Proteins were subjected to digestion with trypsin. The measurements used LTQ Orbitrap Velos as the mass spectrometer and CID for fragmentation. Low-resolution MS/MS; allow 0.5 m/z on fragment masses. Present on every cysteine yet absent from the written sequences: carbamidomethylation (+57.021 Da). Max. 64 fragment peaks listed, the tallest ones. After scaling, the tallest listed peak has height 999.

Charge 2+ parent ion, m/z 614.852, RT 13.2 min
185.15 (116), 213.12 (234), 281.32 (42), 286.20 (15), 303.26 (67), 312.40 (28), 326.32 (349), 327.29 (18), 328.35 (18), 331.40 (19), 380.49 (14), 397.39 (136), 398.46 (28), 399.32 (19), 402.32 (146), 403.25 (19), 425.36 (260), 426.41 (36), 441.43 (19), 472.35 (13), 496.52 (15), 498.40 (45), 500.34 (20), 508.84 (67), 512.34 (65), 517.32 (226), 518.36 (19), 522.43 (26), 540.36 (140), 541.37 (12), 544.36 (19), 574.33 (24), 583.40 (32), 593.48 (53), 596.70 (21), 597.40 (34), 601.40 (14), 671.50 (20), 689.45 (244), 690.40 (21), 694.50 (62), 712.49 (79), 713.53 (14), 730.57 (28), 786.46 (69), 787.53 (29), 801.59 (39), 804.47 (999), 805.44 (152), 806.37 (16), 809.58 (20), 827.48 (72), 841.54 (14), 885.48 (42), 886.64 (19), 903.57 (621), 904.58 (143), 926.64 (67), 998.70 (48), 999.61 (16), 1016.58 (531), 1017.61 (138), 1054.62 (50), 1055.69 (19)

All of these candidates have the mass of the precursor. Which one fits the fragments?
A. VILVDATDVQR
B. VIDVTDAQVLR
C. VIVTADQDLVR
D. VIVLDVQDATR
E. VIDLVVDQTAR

VILVDATDVQR, listed as A.

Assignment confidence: firm, 99%
Annotated peaks:
- 303.26: y2
- 402.32: y3
- 517.32: y4
- 689.45: y6
- 804.47: y7
- 903.57: y8
- 1016.58: y9
- 508.84: y9^2
- 213.12: b2
- 326.32: b3
- 425.36: b4
- 540.36: b5
- 712.49: b7
- 827.48: b8
- 926.64: b9
- 1054.62: b10
- 500.34: y4-NH3
- 671.50: y6-H2O
- 786.46: y7-H2O
- 885.48: y8-H2O
- 998.70: y9-H2O
- 522.43: b5-H2O
- 593.48: b6-H2O
- 694.50: b7-H2O
- 185.15: a2
- 397.39: a4
- 583.40: a6
- 403.25: y3 iso1
- 426.41: b4 iso1
- 518.36: y4 iso1
- 541.37: b5 iso1
- 690.40: y6 iso1
- 713.53: b7 iso1
- 787.53: y7-H2O iso1
- 805.44: y7 iso1
- 886.64: y8-H2O iso1
- 904.58: y8 iso1
- 1017.61: y9 iso1
- 1055.69: b10 iso1